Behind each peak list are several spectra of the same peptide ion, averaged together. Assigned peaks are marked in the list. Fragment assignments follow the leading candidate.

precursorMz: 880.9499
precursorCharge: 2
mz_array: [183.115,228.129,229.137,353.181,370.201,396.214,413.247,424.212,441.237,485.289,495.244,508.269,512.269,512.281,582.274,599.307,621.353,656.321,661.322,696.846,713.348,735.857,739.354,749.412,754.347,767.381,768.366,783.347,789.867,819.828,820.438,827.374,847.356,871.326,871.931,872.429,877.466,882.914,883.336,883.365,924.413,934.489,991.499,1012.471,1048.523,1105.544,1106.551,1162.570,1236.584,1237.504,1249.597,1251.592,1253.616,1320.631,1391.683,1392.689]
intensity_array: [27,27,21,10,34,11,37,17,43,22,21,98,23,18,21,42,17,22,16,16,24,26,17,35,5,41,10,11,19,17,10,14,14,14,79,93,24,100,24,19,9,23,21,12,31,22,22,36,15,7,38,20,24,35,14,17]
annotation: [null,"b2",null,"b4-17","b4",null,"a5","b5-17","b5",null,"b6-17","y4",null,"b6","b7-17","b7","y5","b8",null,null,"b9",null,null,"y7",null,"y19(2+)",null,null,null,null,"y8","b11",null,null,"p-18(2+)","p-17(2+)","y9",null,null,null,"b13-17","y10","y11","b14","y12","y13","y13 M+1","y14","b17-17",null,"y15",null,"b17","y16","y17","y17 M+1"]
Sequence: QVAAAASGGGGGGAGALPTYK
Posterior probability: 0.99
Formula: C75H121N23O26 | Calculated monoisotopic mass: 1759.8853 Da | Backbone bonds with an ion: 14 of 20 | Order not shown by the fragments: Q1-V2, G15-A16, P18-K21

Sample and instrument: This one is from Zea mays. Peptide fragmentation: CID.